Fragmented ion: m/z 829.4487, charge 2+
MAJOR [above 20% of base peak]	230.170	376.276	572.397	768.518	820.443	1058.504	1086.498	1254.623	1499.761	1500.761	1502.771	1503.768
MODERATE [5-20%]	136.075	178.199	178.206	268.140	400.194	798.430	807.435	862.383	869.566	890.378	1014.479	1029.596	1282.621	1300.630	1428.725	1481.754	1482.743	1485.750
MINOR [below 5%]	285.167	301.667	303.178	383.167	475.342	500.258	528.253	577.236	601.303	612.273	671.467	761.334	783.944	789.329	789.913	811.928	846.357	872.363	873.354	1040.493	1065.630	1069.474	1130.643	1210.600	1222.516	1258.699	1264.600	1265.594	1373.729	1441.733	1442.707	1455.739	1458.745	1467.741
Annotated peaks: 230.170 -> intact tag, 268.140 -> b2-NH3, 285.167 -> b2, 376.276 -> y1, 383.167 -> b3-NH3, 400.194 -> b3, 475.342 -> y2, 500.258 -> a4, 528.253 -> b4, 572.397 -> y3, 612.273 -> b5-NH3, 671.467 -> y4, 761.334 -> a6, 768.518 -> y5, 789.329 -> b6, 820.443 -> p-H2O++, 862.383 -> a7, 869.566 -> y6, 872.363 -> b7-H2O, 873.354 -> b7-NH3, 890.378 -> b7, 1029.596 -> y7, 1058.504 -> a9, 1069.474 -> b9-NH3, 1086.498 -> b9, 1130.643 -> y8, 1254.623 -> a11, 1258.699 -> y9, 1264.600 -> b11-H2O, 1265.594 -> b11-NH3, 1282.621 -> b11, 1373.729 -> y10
Putative peptide: QRDQTC[Carbamidomethyl]TPVPVK[TMT6plex] (99%)
Monoisotopic mass: 1656.8820 Da
Mass error: +0.5 ppm
Share of listed intensity explained: 59%
Bonds covered: 10 of 11
Protein match: Dihydropyrimidinase (Dpys, Q9EQF5)
Location: 478-489
Order not shown by the fragments: Q1-R2

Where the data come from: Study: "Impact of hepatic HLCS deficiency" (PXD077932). This one is from Mus musculus. Liver lysed in 8 M urea/TEAB, digested with LysC and trypsin, TMT 10-plex labelled, basic pH reverse-phase fractionation into 24 fractions, each run 2 h on Easy nLC 1200 with Orbitrap Fusion Lumos, HCD MS2. Experimental condition: run type: fraction series; material: liver; genotype: Hlcs floxed; time: 24 h fasted; tmt mix: eGFP-injected control and iCre-injected Hlcs liver knockout; fraction: 24. The sample was digested using trypsin. Acquisition: HCD on Orbitrap Fusion Lumos.